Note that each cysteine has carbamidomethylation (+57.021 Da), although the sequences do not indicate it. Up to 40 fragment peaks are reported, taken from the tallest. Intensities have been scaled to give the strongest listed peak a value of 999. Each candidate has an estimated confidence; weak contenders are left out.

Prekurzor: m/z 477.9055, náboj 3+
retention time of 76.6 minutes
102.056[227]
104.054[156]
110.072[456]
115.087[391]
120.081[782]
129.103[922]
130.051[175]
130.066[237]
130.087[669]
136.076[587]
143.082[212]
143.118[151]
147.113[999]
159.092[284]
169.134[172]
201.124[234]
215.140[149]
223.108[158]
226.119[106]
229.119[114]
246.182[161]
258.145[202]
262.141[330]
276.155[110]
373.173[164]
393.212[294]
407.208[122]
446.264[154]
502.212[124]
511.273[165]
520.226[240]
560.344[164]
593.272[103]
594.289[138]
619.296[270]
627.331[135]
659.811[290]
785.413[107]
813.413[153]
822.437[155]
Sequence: IMREPWVEQ(deam)DK
Confidence: near certain, 99%
Modified residues: deamidation on Q9 | Chemical formula: C63H98N16O20S | Calculated mass: 1430.6864 Da | Mass error: +5.8 ppm | Bond coverage: 7 of 10 | Protein match: 4-hydroxyphenylpyruvate dioxygenase (HPD, P32754) | Organism: Homo sapiens | Precursor neutral mass: 1430.695 Da
Matched peaks:
mz,ion
102.06,imm E
104.05,imm M
129.10,y(1)-H2O
130.09,y(1)-NH3
147.11,y(1)
159.09,imm W
262.14,y(2)
373.17,y(3)-H2O
407.21,b(6)(2+)
502.21,y(4)-H2O
520.23,y(4)
594.29,y(9)(2+)
619.30,y(5)
627.33,b(5)
659.81,y(10)(2+)
785.41,a(6)
813.41,b(6)

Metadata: The sample material stems from Homo sapiens. Experimental condition: method: Q Exactive, LC-MS/MS. Proteins were digested with trypsin. Peptides were fragmented with HCD.